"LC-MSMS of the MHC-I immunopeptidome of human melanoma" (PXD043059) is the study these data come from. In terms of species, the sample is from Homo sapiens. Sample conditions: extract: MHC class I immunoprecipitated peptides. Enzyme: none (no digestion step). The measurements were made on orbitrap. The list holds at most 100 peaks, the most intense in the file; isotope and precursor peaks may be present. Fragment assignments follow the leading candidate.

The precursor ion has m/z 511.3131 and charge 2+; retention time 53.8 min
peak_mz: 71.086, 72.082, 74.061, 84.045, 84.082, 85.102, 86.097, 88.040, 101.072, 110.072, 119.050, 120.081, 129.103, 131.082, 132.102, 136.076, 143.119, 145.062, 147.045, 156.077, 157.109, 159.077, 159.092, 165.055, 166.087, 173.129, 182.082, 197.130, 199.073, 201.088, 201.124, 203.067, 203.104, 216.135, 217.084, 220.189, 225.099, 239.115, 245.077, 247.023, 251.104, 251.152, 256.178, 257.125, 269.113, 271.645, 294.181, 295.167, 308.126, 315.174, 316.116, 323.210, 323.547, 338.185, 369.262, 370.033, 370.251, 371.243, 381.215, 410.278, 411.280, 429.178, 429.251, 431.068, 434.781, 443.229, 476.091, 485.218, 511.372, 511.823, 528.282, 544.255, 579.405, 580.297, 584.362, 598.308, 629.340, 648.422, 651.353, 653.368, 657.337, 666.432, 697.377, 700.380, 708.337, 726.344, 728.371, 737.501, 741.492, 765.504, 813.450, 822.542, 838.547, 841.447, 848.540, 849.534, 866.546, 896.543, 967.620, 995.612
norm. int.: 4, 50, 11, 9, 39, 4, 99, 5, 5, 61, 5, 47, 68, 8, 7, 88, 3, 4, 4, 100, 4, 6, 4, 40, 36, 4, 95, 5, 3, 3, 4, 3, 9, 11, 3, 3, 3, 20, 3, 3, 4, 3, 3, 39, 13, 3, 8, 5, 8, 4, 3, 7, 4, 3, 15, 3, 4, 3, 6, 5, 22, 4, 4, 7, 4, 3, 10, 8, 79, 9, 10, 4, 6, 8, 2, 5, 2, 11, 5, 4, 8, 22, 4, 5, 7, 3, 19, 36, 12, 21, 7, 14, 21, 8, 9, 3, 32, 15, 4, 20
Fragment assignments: immonium V 72.082; immonium T 74.061; immonium L/I 86.097; immonium H 110.072; y1 156.077; y2-H2O 239.115; b2 256.178; y2 257.125; y3-H2O 338.185; b3 369.262; y4 443.229; b5 579.405; b6-H2O 648.422; y6 653.368; b6 666.432; a7 737.501; b7 765.504; b8-H2O 848.540; b8 866.546
Match: RVLPLSVTH
Match probability: 99%
Modifications: none
Share of listed intensity explained: 36%
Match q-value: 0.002
Organism: Homo sapiens
Neutral mass: 1020.612 Da
Stretches of unproven order: R1-V2, P4-L5